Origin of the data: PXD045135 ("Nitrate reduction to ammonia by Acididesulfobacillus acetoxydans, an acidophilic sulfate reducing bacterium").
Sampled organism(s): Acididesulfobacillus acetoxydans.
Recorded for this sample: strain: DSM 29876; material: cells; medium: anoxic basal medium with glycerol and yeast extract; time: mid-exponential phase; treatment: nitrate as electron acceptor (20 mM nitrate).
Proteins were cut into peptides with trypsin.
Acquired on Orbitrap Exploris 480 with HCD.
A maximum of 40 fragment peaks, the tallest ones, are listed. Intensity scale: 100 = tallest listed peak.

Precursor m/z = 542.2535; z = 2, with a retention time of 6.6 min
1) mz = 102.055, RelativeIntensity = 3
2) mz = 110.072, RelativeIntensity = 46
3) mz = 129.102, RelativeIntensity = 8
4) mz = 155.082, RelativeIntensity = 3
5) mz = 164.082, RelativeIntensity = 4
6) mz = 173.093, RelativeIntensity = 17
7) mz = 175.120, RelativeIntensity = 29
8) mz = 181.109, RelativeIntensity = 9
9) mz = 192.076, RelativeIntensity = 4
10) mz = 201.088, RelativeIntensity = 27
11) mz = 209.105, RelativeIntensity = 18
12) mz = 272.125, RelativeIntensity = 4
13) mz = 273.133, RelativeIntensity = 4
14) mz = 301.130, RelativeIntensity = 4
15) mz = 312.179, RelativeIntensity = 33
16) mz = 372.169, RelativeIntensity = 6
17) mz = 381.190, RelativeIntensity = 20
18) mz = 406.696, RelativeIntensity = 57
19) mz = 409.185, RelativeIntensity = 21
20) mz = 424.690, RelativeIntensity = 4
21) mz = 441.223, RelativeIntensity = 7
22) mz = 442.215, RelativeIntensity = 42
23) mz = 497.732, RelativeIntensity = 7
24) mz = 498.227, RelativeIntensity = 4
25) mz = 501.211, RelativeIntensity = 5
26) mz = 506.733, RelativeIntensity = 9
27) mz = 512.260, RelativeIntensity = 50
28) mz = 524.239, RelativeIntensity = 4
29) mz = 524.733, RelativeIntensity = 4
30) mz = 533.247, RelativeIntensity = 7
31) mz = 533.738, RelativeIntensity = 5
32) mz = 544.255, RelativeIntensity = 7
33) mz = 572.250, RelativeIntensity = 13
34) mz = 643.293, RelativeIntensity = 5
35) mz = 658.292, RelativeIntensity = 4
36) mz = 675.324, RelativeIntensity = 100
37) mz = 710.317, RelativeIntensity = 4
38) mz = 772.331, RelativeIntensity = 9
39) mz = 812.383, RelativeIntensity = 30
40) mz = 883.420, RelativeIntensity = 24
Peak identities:
immonium E: 102.055
immonium H: 110.072
a2: 173.093
y1: 175.120
int(AH-CO): 181.109
b2: 201.088
int(AH): 209.105
b3: 272.125
int(HY-CO): 273.133
int(HY): 301.130
y2: 312.179
int(AHY): 372.169
a4: 381.190
y6^2: 406.696
b4: 409.185
y3: 441.223
y7^2: 442.215
y8-H2O^2: 497.732
y8-NH3^2: 498.227
int(EAHY): 501.211
y8^2: 506.733
y4: 512.260
precursor-H2O^2: 533.247
precursor-NH3^2: 533.738
a5: 544.255
b5: 572.250
b6: 643.293
y5-NH3: 658.292
y5: 675.324
b7: 772.331
y6: 812.383
y7: 883.420
Best candidate: AEAHYAEHR
Match confidence: 99%
Competing matches: none close
Calculated mass: 1082.4894 Da | Mass error: +2.9 ppm | Explained intensity: 95% | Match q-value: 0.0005 | Protein match: Nucleoside diphosphate kinase (ndk, A0A8S0X3A2) | Position in protein: 45-53 | Neutral mass: 1082.492 Da | Specificity: one end was not made by the enzyme